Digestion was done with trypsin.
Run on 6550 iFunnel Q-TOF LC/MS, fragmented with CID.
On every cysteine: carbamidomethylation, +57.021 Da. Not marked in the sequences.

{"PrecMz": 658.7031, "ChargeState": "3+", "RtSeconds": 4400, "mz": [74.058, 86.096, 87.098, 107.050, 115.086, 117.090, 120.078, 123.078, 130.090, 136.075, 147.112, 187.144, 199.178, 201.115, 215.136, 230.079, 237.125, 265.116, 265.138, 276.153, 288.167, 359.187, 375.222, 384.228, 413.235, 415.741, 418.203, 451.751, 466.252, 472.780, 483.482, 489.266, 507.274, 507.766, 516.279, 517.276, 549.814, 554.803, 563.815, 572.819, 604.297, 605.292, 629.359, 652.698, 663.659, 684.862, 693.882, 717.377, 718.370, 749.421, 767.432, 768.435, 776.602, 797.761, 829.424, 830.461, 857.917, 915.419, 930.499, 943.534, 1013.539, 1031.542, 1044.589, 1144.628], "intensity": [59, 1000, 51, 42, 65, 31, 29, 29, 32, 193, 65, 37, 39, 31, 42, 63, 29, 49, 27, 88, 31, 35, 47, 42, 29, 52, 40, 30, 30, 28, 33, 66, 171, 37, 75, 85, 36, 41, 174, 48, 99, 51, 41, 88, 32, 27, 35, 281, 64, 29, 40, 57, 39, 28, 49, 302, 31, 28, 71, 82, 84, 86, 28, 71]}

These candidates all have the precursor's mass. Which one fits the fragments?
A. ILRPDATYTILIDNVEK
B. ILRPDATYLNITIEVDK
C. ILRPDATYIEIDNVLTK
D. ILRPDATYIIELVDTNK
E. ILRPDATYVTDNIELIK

A - ILRPDATYTILIDNVEK. Matched fragment ions of the b and y series: 19 for A, 6 for B, 6 for C, 6 for D and 6 for E.

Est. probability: 99%
Interpreted peaks: 74.058 (y1²⁺), 86.096 (imm L/I), 87.098 (imm L/I 13C), 136.075 (imm Y), 147.112 (y1), 187.144 (internal TI-CO), 199.178 (a2), 215.136 (internal TI), 265.116 (internal TY), 276.153 (y2), 359.187 (y6²⁺), 375.222 (y3), 384.228 (b7²⁺), 415.741 (y7²⁺), 489.266 (y4), 507.274 (b9-H2O²⁺), 507.766 (b9-NH3²⁺), 516.279 (b9²⁺), 563.815 (b10-H2O²⁺), 572.819 (b10²⁺), 604.297 (y5), 629.359 (b11²⁺), 652.698 (precursor-H2O³⁺), 717.377 (y6), 749.421 (b7-H2O), 767.432 (b7), 830.461 (y7), 930.499 (b8), 943.534 (y8), 1013.539 (b9-H2O), 1031.542 (b9), 1044.589 (y9), 1144.628 (b10)